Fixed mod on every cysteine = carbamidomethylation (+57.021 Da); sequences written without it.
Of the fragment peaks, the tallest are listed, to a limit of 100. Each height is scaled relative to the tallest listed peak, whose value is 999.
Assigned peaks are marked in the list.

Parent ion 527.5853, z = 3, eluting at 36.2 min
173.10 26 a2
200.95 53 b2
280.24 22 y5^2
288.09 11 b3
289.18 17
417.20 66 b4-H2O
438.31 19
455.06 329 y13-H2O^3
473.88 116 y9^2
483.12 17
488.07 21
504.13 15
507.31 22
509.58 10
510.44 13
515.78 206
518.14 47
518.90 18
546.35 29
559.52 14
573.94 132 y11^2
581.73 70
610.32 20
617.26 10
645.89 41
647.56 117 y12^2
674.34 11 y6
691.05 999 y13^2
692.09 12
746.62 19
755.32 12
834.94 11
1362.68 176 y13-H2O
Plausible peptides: {"AESFSIANSDGNGRR": "very high, 99%"}
Chemical formula: C63H101N23O25 | Calculated mass: 1579.7339 Da | Bonds covered: 6 of 14 | From protein: Uncharacterized protein (NPIL_72661, A0A8X6MMH5) | Residues: 830-844 | Taxon: Nephila pilipes | Precursor neutral mass: 1579.734 Da | Order taken from the database: A1-E2, S5-I6, A7-S9, G11-R15

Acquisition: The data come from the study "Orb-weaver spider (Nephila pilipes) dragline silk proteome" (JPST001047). This one is from Nephila pilipes. Sample details: material: dragline silk. Proteolytic enzyme: trypsin. What were the spectra measured on? LTQ Orbitrap. Fragment m/z values are accurate only to about 0.5.